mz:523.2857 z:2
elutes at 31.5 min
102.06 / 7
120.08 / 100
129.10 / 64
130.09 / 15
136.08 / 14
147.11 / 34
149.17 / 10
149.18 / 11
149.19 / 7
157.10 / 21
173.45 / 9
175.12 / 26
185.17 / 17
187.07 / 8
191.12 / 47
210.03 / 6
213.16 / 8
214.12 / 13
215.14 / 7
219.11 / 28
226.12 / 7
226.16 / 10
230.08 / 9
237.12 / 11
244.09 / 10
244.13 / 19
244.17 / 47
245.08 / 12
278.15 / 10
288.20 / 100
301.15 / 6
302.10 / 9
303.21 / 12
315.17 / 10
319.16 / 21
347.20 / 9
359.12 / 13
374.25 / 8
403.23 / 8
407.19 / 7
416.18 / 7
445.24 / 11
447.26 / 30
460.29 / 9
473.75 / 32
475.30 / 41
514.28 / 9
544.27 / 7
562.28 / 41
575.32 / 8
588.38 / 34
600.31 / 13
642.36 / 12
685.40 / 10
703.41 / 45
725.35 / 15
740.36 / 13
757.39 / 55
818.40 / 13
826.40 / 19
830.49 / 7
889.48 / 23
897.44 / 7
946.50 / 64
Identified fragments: none
Top candidate: unknown

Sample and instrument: The sample under study is from Fusobacterium nucleatum subsp. nucleatum ATCC 23726. Sample details: strain: ATCC 23726; material: cells; genome: NZ_CP028109.1. enzyme=trypsin. Spectra were recorded on Orbitrap Fusion using HCD fragmentation.